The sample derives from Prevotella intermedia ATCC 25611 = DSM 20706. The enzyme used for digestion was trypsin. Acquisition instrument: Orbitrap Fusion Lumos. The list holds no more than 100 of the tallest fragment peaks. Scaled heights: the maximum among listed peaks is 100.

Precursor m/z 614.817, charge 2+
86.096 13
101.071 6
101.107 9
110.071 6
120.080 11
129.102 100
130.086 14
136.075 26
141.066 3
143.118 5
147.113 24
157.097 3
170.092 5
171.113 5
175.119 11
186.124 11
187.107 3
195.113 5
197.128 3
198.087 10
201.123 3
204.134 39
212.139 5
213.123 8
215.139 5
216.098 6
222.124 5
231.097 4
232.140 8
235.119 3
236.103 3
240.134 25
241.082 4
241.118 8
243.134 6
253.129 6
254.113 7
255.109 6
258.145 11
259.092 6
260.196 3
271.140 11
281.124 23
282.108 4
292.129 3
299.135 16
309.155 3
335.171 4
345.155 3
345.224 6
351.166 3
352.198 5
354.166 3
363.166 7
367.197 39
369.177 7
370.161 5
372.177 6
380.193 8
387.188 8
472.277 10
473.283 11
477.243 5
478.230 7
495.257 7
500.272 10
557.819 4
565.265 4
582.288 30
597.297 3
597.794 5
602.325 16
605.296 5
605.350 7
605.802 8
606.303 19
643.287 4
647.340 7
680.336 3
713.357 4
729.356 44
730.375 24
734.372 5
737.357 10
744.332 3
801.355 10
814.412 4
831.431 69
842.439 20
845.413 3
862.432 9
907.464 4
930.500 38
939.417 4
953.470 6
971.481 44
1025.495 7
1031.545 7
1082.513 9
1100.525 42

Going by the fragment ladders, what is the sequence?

Precursor m/z = 614.817, charge = 2+, neutral mass = 1227.619 Da.

y series (read from the C-terminus; start 19.018, water plus a proton):
y1 147.113: +128.095 = K
y2 204.134: +57.021 = G
y3 367.197: +163.063 = Y
y4 495.257: +128.060 = Q
y5 582.288: +87.031 = S
y6 729.356: +147.068 = F
y7 842.439: +113.083 = L/I
y8 971.481: +129.042 = E
y9 1100.525: +129.044 = E
From the last y ion to the whole peptide (MH+): 128.10 = K

b ions, from the N-terminus, starting at a proton (1.007):
b2 258.145: +257.138 = maybe E + K, or R + T; order not shown
b3 387.188: +129.043 = E
b4 500.272: +113.084 = L/I
b5 647.340: +147.068 = F
b6 734.372: +87.032 = S
b7 862.432: +128.060 = Q
b8 1025.495: +163.063 = Y
b9 1082.513: +57.018 = G
Whole peptide (MH+, less water) minus the last b ion: 128.10 = K

The matched sequence, KEEIFSQYGK, has a theoretical mass of 1227.614 Da. The ladders do not distinguish L from I.

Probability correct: 0.99
Ions assigned:
86.096: imm(L/I)
101.071: imm(Q)
101.107: a1
120.080: imm(F)
129.102: y1-18
130.086: y1-17
136.075: imm(Y)
147.113: y1
186.124: y2-18
187.107: y2-17
198.087: internal-SQ-18
204.134: y2
215.139: internal-EI-28
216.098: internal-SQ
231.097: internal-EE-28
240.134: b2-18
241.082: internal-EE-18
241.118: b2-17
243.134: internal-EI
258.145: b2
259.092: internal-EE
292.129: internal-QY
345.155: internal-FSQ-18
354.166: internal-EEI-18
363.166: internal-FSQ
367.197: y3
369.177: b3-18
370.161: b3-17
372.177: internal-EEI
387.188: b3
472.277: a4
477.243: y8-18^2
478.230: y4-17
495.257: y4
500.272: b4
565.265: y5-17
582.288: y5
605.802: parent-18^2
606.303: parent-17^2
647.340: b5
729.356: y6
734.372: b6
842.439: y7
862.432: b7
953.470: y8-18
971.481: y8
1025.495: b8
1082.513: b9
1100.525: y9